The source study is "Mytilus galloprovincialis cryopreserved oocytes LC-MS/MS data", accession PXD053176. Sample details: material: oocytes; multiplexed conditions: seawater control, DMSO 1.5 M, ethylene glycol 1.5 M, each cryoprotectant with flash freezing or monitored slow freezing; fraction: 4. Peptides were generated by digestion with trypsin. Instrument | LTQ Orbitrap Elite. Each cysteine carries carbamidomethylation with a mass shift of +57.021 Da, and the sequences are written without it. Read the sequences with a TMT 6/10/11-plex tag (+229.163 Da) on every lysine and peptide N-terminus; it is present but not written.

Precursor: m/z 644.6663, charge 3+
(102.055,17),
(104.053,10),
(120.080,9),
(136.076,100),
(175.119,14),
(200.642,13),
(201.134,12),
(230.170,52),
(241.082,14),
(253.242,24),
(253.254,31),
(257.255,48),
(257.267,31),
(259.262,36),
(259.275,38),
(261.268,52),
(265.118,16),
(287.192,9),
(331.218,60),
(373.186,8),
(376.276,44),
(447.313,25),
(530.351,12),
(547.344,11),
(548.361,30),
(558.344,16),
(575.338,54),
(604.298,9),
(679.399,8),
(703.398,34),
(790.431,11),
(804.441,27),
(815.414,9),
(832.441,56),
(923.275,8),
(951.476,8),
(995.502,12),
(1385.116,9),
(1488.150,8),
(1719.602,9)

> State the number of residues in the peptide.
12 residues.

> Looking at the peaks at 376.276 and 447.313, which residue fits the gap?
For a gap of 71.037, the match is alanine (A), with residue mass 71.037.

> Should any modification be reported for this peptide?
None to report.

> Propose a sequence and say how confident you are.
1. TPFQEYEEMTAK - secure

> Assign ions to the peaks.
  102.055 Imm-E
  104.053 Imm-M
  120.080 Imm-F
  136.076 Imm-Y
  230.170 cleaved tag
  331.218 b1
  373.186 internal-PFQ
  376.276 y1
  447.313 y2
  530.351 y3-H2O
  547.344 a3
  548.361 y3
  575.338 b3
  679.399 y4
  703.398 b4
  790.431 y5-H2O
  804.441 a5
  815.414 b5-NH3
  832.441 b5
  995.502 b6

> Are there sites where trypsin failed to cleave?
None were missed.

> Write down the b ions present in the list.
b1, b3, b4, b5 and b6.

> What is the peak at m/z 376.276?
Ion: y1. m/z: 376.276. Corresponds to the last residue (K), charge 1+.